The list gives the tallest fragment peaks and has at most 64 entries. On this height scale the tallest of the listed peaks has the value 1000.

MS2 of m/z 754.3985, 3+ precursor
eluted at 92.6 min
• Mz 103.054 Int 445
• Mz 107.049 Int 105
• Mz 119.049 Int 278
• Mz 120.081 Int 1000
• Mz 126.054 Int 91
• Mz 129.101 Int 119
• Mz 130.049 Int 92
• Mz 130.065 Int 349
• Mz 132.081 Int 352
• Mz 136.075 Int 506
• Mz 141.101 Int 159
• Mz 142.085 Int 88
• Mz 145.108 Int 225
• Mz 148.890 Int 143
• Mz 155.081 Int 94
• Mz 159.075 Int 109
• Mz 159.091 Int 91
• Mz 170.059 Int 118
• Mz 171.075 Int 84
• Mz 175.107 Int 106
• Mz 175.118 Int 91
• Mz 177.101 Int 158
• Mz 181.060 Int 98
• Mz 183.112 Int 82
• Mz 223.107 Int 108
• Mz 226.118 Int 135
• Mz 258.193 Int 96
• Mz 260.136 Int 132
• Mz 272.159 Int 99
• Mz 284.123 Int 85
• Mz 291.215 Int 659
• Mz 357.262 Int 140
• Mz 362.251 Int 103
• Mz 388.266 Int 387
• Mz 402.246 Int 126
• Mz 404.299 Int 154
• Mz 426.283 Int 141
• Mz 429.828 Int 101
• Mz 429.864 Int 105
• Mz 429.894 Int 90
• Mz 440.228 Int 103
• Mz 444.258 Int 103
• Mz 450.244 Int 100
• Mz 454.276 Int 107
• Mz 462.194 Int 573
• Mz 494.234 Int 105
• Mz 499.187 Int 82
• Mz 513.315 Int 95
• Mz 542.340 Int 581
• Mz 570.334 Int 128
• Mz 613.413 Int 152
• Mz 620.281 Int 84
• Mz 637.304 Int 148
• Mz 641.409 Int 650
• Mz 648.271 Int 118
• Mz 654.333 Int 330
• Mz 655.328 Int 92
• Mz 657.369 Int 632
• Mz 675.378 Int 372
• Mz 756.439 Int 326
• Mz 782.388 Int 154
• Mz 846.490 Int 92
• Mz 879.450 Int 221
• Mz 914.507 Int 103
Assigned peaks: {"y1 +R": 175.118, "y3 +QF": 450.244, "y5 +GF": 654.333, "y6 +Q": 782.388, "y7 +P": 879.450, "y7²⁺": 440.228, "b2 +(itraq4)-VI": 357.262, "b6": 675.378, "y5-NH3": 637.304, "b3-H2O": 426.283, "b4-H2O": 513.315, "b5-H2O": 570.334, "b6-H2O": 657.369, "b7-H2O": 756.439, "b9-H2O": 914.507, "F immonium": 120.081, "Y immonium": 136.075, "intact tag": 145.108}
Proposed peptide: (itraq4)-VISSGSVASYVTSPQGFQFR, probability 90%
Monoisotopic mass: 2260.1610 Da
Mass error: +5.6 ppm
Share of listed intensity explained: 37%
Protein match: Basement membrane-specific heparan sulfate proteoglycan core protein (HSPG2, P98160)
Protein positions: 168-187
Taxon: Homo sapiens
Residues whose order the peaks leave open: V1-I2, S3-S6, V7-S13, G16-F17, Q18-F19

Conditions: Taxonomy: Homo sapiens. Recorded for this sample: material: brain vessel tissue; groups in itraq mix: control and three intracranial aneurysm subgroups (pooled). Enzymatic digestion was performed using trypsin. The peptide ions were fragmented by HCD; the mass spectrometer was LTQ Orbitrap.